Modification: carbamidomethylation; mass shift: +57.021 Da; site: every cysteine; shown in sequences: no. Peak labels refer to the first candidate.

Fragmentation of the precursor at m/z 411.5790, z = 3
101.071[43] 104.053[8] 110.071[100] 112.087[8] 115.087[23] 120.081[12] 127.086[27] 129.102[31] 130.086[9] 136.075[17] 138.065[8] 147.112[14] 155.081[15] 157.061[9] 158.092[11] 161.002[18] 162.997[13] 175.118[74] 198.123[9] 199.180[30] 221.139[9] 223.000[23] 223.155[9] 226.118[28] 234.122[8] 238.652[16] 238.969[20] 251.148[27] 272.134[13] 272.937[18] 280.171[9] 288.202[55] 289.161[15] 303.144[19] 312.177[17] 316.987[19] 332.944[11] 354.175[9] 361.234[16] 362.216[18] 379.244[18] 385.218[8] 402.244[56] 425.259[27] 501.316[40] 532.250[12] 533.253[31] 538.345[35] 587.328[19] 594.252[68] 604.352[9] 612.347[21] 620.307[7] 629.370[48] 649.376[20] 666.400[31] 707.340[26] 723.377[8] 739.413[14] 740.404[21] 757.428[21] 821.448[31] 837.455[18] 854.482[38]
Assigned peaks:
y1 +R	175.12
y2 +N	289.16
y3 +L	402.24
y4 +V	501.32
y5 +Q	629.37
y6 +Q	757.43
y7 +P	854.48
b3 +KLH	379.24
b4++ +P	238.65
b5 +Q	604.35
y1-NH3	158.09
y2-NH3	272.13
y3-NH3	385.22
y5-NH3	612.35
y6-NH3	740.40
y7-NH3	837.46
b3-H2O	361.23
b3-NH3	362.22
b5-NH3	587.33
internal-PQQ	354.18
immonium Q	101.07
immonium H	110.07
immonium R-NH3	112.09
Rank 1: KLHPQQVLNR
Confidence: 99%
Other contenders: none close
Elemental formula: C54H93N19O14 | Calculated mass: 1231.7149 Da | Share of listed intensity explained: 44% | Cleavages seen: 7 of 9 | Measured neutral mass: 1231.715 Da

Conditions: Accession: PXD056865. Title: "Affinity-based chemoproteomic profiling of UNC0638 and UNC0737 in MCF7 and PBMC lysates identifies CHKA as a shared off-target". Sample organism: Homo sapiens. Conditions of this sample: strain: peripheral blood mononuclear cells; material: whole cell lysate; extract: affinity pull-down on immobilised UNC0965 (biotinylated UNC0638). Enzymatic digestion was performed using trypsin. Acquisition instrument: Q Exactive. Note that fragments of known charge are reported as if singly charged.